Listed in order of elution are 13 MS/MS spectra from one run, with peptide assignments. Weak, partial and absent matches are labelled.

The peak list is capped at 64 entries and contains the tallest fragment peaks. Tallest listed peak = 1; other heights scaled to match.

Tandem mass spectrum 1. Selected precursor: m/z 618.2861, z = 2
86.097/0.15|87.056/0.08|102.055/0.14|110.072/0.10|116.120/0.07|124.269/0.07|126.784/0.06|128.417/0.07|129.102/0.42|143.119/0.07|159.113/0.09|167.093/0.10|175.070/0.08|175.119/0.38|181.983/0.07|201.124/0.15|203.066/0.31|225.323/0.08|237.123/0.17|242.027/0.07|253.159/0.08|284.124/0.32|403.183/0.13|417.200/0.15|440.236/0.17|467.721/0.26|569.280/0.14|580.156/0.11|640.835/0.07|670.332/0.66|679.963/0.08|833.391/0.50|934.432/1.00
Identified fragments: 934.432 y7+, 670.332 y5+, 833.391 y6+, 175.119 y1+, 284.124 b3-H2O+, 203.066 b2+, 467.721 y7++, 440.236 y3+, 201.124 int VT, 417.200 y6++, 569.280 y4+, 102.055 immonium E, 403.183 b4+, 110.072 immonium H, 175.070 a2+
Plausible peptides:
1) DSVTYTEH(cam)AR (moderate, 70%)
2) something unlisted (very low, 30%)

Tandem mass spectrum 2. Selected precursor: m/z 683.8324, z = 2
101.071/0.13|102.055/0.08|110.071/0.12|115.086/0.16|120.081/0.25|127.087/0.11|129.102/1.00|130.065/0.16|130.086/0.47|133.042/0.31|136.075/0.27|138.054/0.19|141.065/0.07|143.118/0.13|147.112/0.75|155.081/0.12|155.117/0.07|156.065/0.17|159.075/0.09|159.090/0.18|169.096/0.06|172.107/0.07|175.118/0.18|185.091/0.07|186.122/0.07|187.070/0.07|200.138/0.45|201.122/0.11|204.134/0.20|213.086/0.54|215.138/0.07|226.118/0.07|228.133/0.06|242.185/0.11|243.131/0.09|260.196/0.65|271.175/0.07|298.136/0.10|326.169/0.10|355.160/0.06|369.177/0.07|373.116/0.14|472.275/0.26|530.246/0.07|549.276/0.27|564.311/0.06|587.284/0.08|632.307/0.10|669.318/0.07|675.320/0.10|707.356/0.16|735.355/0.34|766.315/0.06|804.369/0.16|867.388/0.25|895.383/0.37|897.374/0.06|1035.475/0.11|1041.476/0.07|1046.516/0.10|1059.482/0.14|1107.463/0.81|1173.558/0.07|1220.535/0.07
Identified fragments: 129.102 y1-H2O+, 1107.463 b8+, 147.112 y1+, 260.196 y2+, 130.086 y1-NH3+, 895.383 b6+, 735.355 b5+, 133.042 immonium C(cam), 549.276 b4+, 136.075 immonium Y, 472.275 y4+, 867.388 a6+, 159.090 immonium W, 707.356 a5+, 373.116 int C(cam)PD, 242.185 y2-H2O+, 675.320 prec-NH3++, 632.307 y5+, 326.169 int PDL
Plausible peptides:
1) (cam)-RATYWC(cam)PDLK (low, 45%)
2) something unlisted (low, 55%)

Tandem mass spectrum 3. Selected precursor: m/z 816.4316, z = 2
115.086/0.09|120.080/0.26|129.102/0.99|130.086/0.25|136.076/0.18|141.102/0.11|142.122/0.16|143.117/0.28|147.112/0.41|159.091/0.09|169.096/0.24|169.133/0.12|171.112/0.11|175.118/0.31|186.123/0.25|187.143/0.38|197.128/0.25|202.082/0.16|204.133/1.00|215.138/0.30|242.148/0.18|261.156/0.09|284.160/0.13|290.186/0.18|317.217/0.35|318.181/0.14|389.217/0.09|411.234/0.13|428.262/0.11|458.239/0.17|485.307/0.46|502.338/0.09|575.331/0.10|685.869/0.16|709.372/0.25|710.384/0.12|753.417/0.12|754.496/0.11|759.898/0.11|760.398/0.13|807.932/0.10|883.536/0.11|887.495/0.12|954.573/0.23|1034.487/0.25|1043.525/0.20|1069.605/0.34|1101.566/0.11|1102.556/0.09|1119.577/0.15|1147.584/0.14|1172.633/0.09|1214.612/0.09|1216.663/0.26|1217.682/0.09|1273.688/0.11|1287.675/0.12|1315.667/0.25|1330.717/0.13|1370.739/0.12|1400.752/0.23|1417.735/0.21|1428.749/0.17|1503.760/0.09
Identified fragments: 204.133 y2+, 129.102 y1-H2O+, 147.112 y1+, 143.117 a1+, 120.080 immonium F, 186.123 y2-H2O+, 130.086 y1-NH3+, 1043.525 y10+, 290.186 a2+, 136.076 immonium Y, 458.239 b4-H2O+, 318.181 b2+, 171.112 b1+, 389.217 b3+, 261.156 y3+
Plausible peptides:
1) (cam)-LFASIPVTYHNAGGK (moderate, 75%)
2) something unlisted (very low, 25%)

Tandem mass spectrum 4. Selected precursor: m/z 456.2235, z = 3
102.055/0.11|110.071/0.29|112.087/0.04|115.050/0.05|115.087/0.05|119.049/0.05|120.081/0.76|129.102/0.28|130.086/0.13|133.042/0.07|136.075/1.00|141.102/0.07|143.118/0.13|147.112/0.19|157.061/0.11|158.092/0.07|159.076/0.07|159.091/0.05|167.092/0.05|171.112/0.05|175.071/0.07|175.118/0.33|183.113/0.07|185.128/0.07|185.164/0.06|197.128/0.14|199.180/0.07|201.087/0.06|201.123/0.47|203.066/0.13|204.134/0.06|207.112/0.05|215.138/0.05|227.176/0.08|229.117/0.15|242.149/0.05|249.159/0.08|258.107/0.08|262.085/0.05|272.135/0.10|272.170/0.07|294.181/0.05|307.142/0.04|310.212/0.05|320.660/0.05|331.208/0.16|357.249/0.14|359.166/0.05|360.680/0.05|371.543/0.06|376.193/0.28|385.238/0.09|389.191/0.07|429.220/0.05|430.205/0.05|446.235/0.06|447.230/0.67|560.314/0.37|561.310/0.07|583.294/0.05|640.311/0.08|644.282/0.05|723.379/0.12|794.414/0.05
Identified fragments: 136.075 immonium Y, 447.230 y4+, 560.314 y5+, 175.118 y1+, 376.193 y3+, 143.118 int GL-CO, 203.066 b2+, 723.379 y6+, 102.055 immonium E, 272.135 y2-NH3+, 640.311 y12++, 258.107 int AEG, 158.092 y1-NH3+, 159.076 int AS, 175.071 a2+, 185.128 int LA, 201.087 int AE, 644.282 b7+, 171.112 int GL, 429.220 y4-H2O+, 359.166 y3-NH3+, 794.414 y7+, 430.205 y4-NH3+, 242.149 int GLA, 112.087 immonium R-NH3
Plausible peptides:
1) SDAEGLAYLASNR (very high, 99%)
Order not fixed by the main ion series: A3-L6, S11-N12

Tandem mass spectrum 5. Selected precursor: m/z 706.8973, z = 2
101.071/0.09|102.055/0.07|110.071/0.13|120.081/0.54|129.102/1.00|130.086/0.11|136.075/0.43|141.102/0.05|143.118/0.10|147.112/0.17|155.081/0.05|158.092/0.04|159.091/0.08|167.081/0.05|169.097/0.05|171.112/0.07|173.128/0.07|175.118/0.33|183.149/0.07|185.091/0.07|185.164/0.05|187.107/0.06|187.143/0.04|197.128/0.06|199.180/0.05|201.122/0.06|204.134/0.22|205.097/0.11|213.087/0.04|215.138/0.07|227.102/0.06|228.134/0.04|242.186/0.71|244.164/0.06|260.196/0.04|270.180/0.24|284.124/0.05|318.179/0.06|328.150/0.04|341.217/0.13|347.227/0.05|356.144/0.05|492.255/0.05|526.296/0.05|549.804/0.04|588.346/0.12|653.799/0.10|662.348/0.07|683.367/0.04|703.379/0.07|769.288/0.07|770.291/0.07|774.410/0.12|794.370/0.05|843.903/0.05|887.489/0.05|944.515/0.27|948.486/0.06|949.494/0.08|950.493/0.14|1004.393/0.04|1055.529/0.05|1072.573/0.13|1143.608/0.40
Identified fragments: 129.102 a1+, 242.186 a2+, 1143.608 y12+, 175.118 y1+, 944.515 y10+, 270.180 b2+, 950.493 b10-NH3+, 1072.573 y11+, 341.217 b3+, 774.410 y8+, 588.346 y6+, 143.118 int GL-CO, 101.071 immonium Q, 173.128 int TV-CO, 171.112 int GL, 201.122 int TV, 887.489 y9+, 526.296 b5+, 158.092 y1-NH3+
Plausible peptides:
1) (cam)-VIAQGLADAATVAR (moderate, 65%)
2) something unlisted (very low, 35%)

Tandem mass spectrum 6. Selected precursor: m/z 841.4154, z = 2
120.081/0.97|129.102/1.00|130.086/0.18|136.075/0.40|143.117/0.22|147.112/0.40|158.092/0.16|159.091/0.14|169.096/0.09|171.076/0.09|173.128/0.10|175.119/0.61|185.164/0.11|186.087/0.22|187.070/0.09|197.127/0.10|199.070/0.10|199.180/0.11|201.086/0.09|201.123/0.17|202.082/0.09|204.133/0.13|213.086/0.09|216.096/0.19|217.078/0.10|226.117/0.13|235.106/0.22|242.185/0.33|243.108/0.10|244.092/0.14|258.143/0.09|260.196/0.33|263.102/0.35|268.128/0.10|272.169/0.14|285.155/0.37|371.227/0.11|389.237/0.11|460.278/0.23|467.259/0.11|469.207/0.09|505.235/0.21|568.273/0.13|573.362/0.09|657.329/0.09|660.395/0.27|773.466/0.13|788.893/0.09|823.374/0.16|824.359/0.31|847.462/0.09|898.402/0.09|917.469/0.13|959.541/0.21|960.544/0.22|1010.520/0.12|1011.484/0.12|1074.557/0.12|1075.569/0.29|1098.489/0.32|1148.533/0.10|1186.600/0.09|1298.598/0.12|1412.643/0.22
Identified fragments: 129.102 y1-H2O+, 120.081 immonium F, 147.112 y1+, 263.102 b2+, 260.196 y2+, 242.185 y2-H2O+, 1075.569 y10+ M+1, 660.395 y6+, 460.278 y4+, 960.544 y9+ M+1, 235.106 a2+, 959.541 y9+, 130.086 y1-NH3+, 773.466 y7+, 1074.557 y10+, 371.227 y3-H2O+, 389.237 y3+, 573.362 y5+
Plausible peptides:
1) FDTNQDGEISLAELK as its M+2 isotope (very high, 99%)
Order not fixed by the main ion series: F1-D2, T3-Q5, G7-E8

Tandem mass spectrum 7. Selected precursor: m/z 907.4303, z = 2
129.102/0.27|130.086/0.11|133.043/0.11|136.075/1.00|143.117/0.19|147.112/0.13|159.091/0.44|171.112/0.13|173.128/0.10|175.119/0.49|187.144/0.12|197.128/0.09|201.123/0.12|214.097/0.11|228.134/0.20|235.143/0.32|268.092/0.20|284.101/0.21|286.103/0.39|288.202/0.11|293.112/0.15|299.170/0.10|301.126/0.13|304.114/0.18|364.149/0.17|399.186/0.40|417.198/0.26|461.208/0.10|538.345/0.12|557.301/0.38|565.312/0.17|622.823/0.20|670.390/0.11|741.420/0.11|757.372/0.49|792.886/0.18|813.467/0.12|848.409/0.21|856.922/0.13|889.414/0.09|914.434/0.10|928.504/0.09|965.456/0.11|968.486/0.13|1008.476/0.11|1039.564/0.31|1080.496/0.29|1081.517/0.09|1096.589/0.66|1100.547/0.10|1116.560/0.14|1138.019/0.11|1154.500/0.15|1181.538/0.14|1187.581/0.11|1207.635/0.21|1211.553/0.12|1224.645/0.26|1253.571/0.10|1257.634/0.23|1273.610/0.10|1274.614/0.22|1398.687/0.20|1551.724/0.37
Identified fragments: 136.075 immonium Y, 1080.496 y9+, 129.102 y1-H2O+, 143.117 a2+, 1181.538 y10+, 171.112 b2+, 147.112 y1+, 130.086 y1-NH3+, 965.456 y8+
Plausible peptides:
1) AVYEAVTDDEALE(cam)GFK (very low, 15%)
2) AVYEAVTDD(cam)EALEGFK (very low, 10%)
3) AVYEAVTDDE(cam)ALEGFK (very low, 10%)
4) something unlisted (moderate, 65%)

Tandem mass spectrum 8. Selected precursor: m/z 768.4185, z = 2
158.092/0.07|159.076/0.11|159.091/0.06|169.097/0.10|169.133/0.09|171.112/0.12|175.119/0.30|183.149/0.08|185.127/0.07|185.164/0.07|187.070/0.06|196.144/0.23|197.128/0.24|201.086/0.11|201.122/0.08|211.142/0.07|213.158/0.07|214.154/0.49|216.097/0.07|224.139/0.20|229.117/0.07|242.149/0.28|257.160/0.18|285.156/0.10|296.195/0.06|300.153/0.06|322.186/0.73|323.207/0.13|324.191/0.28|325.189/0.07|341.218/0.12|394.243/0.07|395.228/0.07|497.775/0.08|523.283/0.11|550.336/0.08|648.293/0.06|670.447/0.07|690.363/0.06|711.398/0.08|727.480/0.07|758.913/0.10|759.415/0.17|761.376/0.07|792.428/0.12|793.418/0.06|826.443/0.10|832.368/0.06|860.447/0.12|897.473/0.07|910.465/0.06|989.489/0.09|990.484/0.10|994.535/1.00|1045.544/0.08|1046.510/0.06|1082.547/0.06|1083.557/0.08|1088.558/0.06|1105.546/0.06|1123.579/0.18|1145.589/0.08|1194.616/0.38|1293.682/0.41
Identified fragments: 994.535 y8+, 214.154 a2+, 1293.682 y11+, 1194.616 y10+, 175.119 y1+, 242.149 b2+, 324.191 b3-NH3+, 224.139 b2-H2O+, 1123.579 y9+, 759.415 prec-H2O++ M+1, 323.207 b3-H2O+, 171.112 int VA, 341.218 b3+, 201.086 int AE, 523.283 b5-H2O+, 758.913 prec-H2O++, 169.097 int PA, 826.443 y6+, 201.122 int EV-CO, 497.775 y8++, 550.336 y4+, 158.092 y1-NH3+, 185.164 int IV-CO, 229.117 int EV, 213.158 int IV, 394.243 b4-H2O+, 395.228 b4-NH3+, 897.473 y7+, 300.153 int VAE
Plausible peptides:
1) QIVAEPAFEVLYR as its M+1 isotope (very high, 99%)
Order not fixed by the main ion series: Q1-I2, F8-E9, V10-Y12

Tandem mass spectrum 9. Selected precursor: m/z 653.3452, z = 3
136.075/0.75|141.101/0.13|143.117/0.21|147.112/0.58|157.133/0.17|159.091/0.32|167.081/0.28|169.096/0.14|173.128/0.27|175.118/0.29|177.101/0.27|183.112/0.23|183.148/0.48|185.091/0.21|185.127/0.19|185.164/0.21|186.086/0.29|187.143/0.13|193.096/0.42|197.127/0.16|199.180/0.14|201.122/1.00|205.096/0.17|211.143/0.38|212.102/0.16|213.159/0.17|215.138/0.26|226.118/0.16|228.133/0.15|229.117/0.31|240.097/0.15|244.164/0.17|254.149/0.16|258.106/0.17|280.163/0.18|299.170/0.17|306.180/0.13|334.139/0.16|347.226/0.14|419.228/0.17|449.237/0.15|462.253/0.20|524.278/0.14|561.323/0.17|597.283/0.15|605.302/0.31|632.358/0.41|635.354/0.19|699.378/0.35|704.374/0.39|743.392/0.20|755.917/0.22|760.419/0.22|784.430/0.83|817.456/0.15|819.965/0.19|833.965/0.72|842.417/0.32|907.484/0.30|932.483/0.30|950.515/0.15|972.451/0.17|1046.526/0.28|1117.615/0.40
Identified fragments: 147.112 y1+, 632.358 y6+, 159.091 immonium W, 605.302 b6+, 177.101 a2+, 205.096 b2+, 334.139 b3+, 817.456 b8+
Plausible peptides:
1) FGEVATVLNAWHSEGLVK as its M+1 isotope (low, 50%)
2) something unlisted (low, 50%)

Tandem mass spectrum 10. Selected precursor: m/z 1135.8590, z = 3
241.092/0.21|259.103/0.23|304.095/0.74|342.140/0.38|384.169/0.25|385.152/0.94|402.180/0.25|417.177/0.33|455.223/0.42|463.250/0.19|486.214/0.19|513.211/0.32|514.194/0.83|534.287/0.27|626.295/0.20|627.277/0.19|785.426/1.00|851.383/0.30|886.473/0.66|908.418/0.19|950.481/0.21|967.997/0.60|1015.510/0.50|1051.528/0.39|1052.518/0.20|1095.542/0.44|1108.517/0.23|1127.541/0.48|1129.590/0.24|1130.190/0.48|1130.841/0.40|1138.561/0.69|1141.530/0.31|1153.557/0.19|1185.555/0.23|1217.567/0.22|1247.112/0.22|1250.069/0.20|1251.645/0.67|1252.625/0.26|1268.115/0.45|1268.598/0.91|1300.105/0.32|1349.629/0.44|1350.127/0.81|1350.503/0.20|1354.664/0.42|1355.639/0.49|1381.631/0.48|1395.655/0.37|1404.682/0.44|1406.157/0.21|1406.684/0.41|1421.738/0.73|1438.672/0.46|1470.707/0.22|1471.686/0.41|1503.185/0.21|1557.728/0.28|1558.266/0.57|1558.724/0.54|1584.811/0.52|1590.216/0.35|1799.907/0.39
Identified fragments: no assignments
Plausible peptides: unidentified

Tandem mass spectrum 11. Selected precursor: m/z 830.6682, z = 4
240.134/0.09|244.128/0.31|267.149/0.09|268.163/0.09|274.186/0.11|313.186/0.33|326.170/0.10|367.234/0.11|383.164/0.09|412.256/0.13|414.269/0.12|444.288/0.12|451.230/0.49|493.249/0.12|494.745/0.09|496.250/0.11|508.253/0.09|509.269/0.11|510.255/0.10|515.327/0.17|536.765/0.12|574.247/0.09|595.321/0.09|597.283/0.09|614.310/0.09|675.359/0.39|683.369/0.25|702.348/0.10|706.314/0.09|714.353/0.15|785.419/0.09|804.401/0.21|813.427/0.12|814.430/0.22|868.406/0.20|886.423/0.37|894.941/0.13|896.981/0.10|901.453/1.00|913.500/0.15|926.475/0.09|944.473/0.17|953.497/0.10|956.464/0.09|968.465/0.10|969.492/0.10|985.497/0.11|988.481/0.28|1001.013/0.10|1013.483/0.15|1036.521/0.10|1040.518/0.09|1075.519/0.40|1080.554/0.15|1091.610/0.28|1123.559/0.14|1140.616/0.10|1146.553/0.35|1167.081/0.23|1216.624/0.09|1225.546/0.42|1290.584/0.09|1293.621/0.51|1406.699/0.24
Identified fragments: 901.453 y8+, 1293.621 y12+, 451.230 y8++, 1075.519 y10+, 675.359 y6+, 886.423 b9+, 1146.553 y11+, 313.186 b3+, 988.481 y9+, 1406.699 y13+, 1167.081 y23++, 804.401 y7+, 868.406 b9-H2O+, 515.327 y5+, 944.473 y18++, 1123.559 y22++, 412.256 b4+, 894.941 y17++, 444.288 y4+, 509.269 b5-H2O+, 985.497 b10+, 274.186 y2+, 1001.013 y19++, 1036.521 y20++, 968.465 b10-NH3+, 510.255 b5-NH3+, 614.310 b6+, 1216.624 y24++, 494.745 y9++, 597.283 b6-NH3+, 956.464 b20++, 383.164 int SASH
Plausible peptides:
1) QAIVDSSGQVSSSALVSASHLFASSPEC(cam)AAVVR as its M+2 isotope (very high, 99%)
Order not fixed by the main ion series: Q1-I3, D5-S6, S7-Q9, S17-H20, A30-V31, V32-R33

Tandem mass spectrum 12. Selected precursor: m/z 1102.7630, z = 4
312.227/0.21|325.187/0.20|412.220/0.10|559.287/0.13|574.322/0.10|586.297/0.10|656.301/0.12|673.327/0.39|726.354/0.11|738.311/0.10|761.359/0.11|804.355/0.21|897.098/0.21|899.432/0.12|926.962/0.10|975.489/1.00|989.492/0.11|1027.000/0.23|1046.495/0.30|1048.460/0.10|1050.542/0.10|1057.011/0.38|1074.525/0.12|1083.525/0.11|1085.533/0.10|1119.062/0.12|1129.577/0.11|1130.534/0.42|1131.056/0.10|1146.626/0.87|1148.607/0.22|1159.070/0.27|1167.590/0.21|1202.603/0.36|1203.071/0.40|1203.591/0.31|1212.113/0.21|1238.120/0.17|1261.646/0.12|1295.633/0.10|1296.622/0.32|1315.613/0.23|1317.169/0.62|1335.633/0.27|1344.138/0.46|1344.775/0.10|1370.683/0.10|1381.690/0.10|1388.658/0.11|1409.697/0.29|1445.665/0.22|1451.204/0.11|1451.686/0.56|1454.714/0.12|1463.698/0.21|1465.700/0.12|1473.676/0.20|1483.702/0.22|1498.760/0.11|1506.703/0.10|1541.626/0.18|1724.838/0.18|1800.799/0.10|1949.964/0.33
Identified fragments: 975.489 y18++, 1146.626 y10+, 1344.138 y25++, 1130.534 y20++, 673.327 b6+, 1057.011 y19++, 1202.603 y22++, 1949.964 y18+, 1046.495 b9+, 1159.070 y21++, 1335.633 y25-NH3++, 1315.613 b11-H2O+, 1445.665 b12-NH3+, 325.187 int PLN, 1238.120 y23++, 559.287 b5+, 656.301 b6-NH3+, 899.432 b8-H2O+, 1261.646 y11+, 926.962 y17++, 1800.799 b16-NH3+, 1295.633 y24++, 412.220 b4+, 586.297 int PLNFN
Plausible peptides:
1) SPLNFNPFETWEGNSPDASGFYPGEGGYKDPIRGDVSFQK as its M+1 isotope (moderate, 75%)
2) SPLNFNPFETWEGN(deam)SPDASGFYPGEGGYKDPIRGDVSFQK (very low, 15%)

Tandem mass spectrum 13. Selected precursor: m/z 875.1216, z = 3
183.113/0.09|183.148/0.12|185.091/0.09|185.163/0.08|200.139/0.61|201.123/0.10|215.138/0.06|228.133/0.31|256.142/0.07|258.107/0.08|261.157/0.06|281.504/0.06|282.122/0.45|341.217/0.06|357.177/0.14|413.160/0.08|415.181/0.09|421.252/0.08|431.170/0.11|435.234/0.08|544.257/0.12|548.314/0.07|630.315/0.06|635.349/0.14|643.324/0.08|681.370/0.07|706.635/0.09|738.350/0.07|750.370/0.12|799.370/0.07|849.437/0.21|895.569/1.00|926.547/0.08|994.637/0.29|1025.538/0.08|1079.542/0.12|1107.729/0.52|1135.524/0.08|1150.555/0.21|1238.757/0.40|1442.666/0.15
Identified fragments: 200.139 a2+, 228.133 b2+, 849.437 y7+, 1150.555 y10+, 1442.666 y12+, 357.177 b3+, 635.349 y5+, 1079.542 y9+, 750.370 y6+, 421.252 y3+
Plausible peptides:
1) NIEQ(deam)VLLELKEYATEVDVDFVR (high, 85%)
2) NIEQVLLELKEYATEVDVDFVR as its M+1 isotope (very low, 5%)
Order not fixed by the main ion series: N1-I2, Q4-K10, E11-Y12, T14-E15, V18-D19, F20-R22

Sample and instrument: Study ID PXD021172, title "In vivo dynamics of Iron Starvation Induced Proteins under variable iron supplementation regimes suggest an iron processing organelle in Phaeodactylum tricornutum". Biological source: Phaeodactylum tricornutum. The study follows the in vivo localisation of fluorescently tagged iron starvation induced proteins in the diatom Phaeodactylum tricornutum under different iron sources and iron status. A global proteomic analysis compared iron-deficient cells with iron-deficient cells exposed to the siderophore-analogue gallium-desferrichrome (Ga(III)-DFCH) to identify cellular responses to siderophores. The sample: material: cells. Proteins were subjected to digestion with trypsin. Analysis was carried out on Q Exactive Plus.